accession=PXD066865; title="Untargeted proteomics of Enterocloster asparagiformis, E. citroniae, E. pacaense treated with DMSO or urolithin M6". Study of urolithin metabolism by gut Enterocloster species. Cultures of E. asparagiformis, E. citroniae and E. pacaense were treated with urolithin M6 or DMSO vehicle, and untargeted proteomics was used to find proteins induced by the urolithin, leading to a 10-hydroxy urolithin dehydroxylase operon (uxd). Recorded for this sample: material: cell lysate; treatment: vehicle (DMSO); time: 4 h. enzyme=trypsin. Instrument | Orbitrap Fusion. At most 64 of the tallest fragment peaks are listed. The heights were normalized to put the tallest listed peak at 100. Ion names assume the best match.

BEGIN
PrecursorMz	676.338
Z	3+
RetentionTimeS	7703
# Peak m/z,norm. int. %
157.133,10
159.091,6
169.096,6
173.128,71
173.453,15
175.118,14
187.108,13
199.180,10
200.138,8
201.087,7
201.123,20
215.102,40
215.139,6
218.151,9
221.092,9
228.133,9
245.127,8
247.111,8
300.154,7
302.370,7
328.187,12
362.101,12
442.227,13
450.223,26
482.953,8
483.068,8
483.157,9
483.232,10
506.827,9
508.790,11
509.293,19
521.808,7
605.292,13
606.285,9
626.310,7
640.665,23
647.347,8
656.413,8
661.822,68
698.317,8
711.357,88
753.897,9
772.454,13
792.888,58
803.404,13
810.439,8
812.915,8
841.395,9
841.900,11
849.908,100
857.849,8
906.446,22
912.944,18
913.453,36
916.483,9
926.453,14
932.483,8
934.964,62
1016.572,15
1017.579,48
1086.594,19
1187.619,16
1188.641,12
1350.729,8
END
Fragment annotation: none made
Proposed peptide: unidentified
Measured neutral mass: 2025.992 Da